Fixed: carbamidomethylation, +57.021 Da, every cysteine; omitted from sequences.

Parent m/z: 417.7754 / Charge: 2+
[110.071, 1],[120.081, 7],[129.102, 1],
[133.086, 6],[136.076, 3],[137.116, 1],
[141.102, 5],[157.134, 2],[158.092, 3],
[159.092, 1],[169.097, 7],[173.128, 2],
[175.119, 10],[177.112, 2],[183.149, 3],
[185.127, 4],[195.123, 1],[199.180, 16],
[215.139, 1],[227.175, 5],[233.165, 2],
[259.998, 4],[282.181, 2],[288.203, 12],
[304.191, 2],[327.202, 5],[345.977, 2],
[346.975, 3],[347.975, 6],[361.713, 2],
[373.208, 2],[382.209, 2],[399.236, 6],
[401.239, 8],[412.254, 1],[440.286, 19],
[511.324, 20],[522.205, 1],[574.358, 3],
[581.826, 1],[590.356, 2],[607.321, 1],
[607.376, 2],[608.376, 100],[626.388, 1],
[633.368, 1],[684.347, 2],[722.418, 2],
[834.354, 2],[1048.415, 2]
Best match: LLPALAAR(+10.01), 99%
Modifications: a heavy SILAC label on R8
Formula: C32[13C]6H69N7[15N]4O9
Calculated mass: 833.5362 Da
Precursor mass error: +0.0 ppm
Intensity explained: 61%
Bonds covered: 5 of 7
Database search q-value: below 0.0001
Residues whose order the peaks leave open: none
Assignments: 185.13 -> y1, 327.20 -> y3, 440.29 -> y4, 511.32 -> y5, 608.38 -> y6, 227.18 -> b2, 199.18 -> a2, 141.10 -> int(PA-CO), 169.10 -> int(PA), 282.18 -> int(LPA)

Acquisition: Species of origin: Homo sapiens. Conditions of this sample: strain: Jurkat T cells with heavy-labelled Raji B cells; material: PD-1-OST affinity-purified complexes from cell lysate; extract: Strep-Tactin affinity purification. Proteolysis was carried out with trypsin. Instrument | Orbitrap Fusion Lumos. The software merged each recognised isotope cluster into one peak at charge 1.